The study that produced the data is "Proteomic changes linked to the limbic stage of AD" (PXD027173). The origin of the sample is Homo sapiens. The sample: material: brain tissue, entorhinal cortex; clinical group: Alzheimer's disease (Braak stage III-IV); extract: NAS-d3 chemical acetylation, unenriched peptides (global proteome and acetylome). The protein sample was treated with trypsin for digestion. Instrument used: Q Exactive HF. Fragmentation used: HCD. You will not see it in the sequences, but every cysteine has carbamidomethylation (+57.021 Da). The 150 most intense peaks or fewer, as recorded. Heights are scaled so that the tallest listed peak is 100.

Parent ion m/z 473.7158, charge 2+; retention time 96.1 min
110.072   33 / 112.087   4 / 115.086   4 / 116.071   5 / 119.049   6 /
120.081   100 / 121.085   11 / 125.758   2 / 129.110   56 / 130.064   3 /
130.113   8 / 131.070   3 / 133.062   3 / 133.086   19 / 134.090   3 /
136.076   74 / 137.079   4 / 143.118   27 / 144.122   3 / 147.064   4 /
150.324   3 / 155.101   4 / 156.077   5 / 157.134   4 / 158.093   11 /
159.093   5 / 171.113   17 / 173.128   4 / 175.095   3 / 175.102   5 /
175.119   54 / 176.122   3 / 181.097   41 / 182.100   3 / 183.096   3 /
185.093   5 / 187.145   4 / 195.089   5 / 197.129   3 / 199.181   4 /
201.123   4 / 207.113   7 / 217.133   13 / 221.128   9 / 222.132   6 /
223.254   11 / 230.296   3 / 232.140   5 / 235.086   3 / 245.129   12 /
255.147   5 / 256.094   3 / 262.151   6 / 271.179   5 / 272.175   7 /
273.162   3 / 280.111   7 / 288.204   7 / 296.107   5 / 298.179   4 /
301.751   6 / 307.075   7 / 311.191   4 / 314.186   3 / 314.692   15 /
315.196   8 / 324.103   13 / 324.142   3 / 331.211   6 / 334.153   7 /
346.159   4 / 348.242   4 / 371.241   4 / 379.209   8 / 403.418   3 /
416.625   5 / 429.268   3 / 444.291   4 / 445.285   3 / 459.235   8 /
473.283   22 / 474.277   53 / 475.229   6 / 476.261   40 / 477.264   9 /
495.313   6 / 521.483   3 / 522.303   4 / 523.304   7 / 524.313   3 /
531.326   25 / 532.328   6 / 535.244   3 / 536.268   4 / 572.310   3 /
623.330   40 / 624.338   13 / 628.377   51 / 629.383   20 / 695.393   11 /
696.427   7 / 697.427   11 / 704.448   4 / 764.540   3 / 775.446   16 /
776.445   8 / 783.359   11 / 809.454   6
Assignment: YCFPFGR
Reliability: confident
Elemental formula: C45H59N11O10S
Monoisotopic mass: 945.4167 Da
Precursor error: +0.4 ppm
Explained intensity: 35%
Precursor neutral mass: 945.417 Da
Fragment assignments:
- 175.119: y1
- 232.140: y2
- 379.209: y3
- 476.261: y4
- 623.330: y5
- 783.359: y6
- 324.103: b2
- 158.093: y1-NH3
- 459.235: y4-NH3
- 296.107: a2
- 112.087: immonium R-NH3
- 120.081: immonium F
- 136.076: immonium Y
- 121.085: immonium F iso1
- 137.079: immonium Y iso1
- 176.122: y1 iso1
- 477.264: y4 iso1
- 624.338: y5 iso1